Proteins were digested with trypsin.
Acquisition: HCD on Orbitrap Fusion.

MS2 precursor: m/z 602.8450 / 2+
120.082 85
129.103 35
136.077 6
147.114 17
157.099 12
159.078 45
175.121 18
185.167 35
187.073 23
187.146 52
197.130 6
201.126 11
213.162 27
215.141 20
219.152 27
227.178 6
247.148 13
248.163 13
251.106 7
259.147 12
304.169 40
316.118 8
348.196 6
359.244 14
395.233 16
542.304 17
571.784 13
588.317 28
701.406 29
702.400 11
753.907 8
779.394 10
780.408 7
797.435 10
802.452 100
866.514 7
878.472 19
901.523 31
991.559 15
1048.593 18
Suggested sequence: GVFVTLNDALR
Estimated probability: 99%
Chemical formula: C54H89N15O16
Explained intensity: 70%
Cleavages seen: 7 of 10
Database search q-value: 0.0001
Ions assigned:
175.121 y1
359.244 y3
588.317 y5
701.406 y6
802.452 y7
901.523 y8
1048.593 y9
157.099 b2
304.169 b3
129.103 a2
159.078 int DA-CO
187.073 int DA
187.146 int TL-CO
197.130 int TL-H2O
201.126 int VT
215.141 int TL
219.152 int VF-CO
247.148 int VF
348.196 int FVT
120.082 immonium F